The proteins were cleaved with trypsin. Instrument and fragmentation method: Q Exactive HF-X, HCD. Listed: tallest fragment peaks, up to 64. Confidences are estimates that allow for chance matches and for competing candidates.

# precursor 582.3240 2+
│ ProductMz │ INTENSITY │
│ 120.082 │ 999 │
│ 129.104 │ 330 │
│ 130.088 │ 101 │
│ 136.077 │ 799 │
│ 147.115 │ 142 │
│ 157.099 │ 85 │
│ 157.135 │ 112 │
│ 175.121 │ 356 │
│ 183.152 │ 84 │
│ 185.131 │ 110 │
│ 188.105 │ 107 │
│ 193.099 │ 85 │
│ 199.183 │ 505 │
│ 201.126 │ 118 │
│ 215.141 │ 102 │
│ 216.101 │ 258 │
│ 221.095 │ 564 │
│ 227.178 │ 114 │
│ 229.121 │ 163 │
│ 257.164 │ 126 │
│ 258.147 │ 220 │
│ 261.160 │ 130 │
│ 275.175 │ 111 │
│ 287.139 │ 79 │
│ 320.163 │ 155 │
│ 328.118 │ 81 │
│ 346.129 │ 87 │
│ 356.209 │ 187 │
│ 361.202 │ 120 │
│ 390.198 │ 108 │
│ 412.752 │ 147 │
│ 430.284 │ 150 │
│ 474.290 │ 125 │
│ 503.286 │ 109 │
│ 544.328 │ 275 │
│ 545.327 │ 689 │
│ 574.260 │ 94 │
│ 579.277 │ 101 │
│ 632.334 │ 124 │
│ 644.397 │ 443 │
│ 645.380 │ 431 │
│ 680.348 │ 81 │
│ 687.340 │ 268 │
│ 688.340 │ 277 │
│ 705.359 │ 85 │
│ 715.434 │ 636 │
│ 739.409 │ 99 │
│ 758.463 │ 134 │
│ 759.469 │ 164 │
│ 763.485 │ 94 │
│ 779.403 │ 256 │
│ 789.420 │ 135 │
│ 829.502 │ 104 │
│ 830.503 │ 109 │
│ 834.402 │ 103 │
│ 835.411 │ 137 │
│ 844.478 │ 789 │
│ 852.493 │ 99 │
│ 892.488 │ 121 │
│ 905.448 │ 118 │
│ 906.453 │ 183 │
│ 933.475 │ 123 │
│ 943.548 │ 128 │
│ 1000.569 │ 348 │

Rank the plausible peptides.
YGVEAVALWR (confidence 0.99)

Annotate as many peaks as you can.
Imm-Y 136.077, y1 175.121, a2 193.099, b2 221.095, b3 320.163, y2 361.202, y3 474.290, y4 545.327, y5 644.397, y6 715.434, y7 844.478, y8 943.548, y9 1000.569
Likely also present: IPEGKDVLLFELDQK (3+), giving y1 147.115, y2 275.175, y4 503.286, y5 632.334, b7 739.409, y6 779.403, b8 852.493, y7 892.488